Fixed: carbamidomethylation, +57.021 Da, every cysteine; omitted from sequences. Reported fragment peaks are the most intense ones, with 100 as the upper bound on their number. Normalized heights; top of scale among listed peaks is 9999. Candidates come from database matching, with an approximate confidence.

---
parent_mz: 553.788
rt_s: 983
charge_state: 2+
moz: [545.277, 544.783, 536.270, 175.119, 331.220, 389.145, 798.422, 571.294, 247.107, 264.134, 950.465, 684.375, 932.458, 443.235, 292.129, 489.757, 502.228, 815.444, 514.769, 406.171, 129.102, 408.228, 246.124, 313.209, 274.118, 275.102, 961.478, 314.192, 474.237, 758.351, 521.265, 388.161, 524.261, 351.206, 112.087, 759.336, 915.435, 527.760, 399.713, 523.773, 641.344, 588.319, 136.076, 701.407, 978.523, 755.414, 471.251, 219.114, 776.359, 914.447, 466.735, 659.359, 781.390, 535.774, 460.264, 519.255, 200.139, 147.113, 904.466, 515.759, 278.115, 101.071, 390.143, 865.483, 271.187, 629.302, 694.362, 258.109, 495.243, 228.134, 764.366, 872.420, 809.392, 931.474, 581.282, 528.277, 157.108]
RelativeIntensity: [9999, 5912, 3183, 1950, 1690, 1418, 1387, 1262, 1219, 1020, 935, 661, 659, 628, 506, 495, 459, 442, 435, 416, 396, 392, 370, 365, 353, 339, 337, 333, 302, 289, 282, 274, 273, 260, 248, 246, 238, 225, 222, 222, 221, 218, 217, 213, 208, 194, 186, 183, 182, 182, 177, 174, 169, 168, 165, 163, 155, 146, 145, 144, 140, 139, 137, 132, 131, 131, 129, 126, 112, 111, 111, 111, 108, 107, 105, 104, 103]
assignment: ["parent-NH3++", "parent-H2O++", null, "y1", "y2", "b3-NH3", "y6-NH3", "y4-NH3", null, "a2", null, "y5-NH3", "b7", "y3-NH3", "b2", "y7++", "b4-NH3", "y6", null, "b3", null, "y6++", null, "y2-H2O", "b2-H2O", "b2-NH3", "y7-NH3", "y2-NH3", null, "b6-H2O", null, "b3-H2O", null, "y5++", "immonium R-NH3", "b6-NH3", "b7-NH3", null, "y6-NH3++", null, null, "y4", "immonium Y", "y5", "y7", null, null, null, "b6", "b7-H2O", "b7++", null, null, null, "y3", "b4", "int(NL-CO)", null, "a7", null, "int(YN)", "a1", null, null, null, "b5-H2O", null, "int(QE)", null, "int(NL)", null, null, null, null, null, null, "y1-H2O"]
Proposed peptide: QYNLQERR, probability 0.99
PTMs: none
Calculated mass: 1105.5629 Da
Explained intensity: 77%
Cleavages seen: 7 of 7
Order not fixed by the main ion series: none

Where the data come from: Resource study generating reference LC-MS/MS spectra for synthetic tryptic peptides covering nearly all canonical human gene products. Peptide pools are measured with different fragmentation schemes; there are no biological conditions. Experimental condition: run type: standard. The experiment used HCD for fragmentation. The sample consists of synthetic peptides.